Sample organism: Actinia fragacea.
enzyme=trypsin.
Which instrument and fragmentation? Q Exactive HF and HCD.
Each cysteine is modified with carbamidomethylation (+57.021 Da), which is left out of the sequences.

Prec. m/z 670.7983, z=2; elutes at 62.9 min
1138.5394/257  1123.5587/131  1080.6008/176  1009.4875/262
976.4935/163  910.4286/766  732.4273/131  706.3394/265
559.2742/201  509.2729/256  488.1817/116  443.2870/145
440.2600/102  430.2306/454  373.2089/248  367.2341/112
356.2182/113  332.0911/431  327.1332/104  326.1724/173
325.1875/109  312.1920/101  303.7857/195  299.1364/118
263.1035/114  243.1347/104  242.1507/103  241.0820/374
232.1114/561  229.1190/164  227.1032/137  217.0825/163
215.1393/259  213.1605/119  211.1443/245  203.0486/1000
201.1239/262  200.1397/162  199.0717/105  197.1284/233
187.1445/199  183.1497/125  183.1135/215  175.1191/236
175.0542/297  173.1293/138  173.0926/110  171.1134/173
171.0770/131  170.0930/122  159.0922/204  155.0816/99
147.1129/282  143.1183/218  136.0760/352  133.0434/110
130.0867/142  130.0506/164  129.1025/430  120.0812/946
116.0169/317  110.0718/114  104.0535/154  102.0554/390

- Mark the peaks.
  203.0486 is b1; 120.0812 is imm F; 910.4286 is y8; 430.2306 is y4; 332.0911 is b2; 129.1025 is y1-H2O; 102.0554 is imm E; 175.0542 is a1; 147.1129 is y1; 706.3394 is y6; 1138.5394 is y10; 373.2089 is y3; 559.2742 is y5; 130.0867 is y1-NH3; 488.1817 is b4; 133.0434 is imm C(cam)

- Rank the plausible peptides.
  (ac)-CEVGFFEGPEK (confidence 0.99)

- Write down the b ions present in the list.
  b1, b2 and b4.

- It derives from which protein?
  S-adenosylmethionine decarboxylase proenzyme (LOC116300947, A0A6P8IGH4, Actinia tenebrosa), residues 2 to 12.

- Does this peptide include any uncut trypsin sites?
  None present.

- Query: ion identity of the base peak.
  At m/z 203.0486 the ion is b1, which denotes the first residue (C), charge 1+.